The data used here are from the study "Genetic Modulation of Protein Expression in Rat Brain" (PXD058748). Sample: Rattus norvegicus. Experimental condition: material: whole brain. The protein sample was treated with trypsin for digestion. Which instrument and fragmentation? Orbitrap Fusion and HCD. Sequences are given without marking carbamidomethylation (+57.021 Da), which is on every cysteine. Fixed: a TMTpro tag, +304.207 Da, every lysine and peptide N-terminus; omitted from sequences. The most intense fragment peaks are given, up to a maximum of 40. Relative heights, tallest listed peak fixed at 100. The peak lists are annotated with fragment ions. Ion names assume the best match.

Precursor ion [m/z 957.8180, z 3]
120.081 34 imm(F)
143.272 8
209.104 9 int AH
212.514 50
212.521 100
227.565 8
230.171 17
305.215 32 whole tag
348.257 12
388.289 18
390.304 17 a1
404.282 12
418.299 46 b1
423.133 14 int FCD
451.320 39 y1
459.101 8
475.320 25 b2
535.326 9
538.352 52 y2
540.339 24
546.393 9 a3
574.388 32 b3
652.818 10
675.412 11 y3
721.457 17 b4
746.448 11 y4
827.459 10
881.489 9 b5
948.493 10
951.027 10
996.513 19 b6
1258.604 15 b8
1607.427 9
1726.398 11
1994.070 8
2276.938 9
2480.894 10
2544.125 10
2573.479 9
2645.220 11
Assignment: IGVFCDFDGGQLSFYDAHSK
How sure: secure
Competing matches: none
Modifications: only the fixed ones
Chemical formula: C118[13C]14H193N27[15N]4O38S
Mass error: +4.4 ppm
Matched intensity: 51%
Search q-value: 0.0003
Protein match: Fibronectin type III and SPRY domain containing 1-like (Fsd1l, A0A0G2JZ60)
Species: Rattus norvegicus
Measured neutral mass: 2870.432 Da
Stretches of unproven order: F7-D8, G9-D16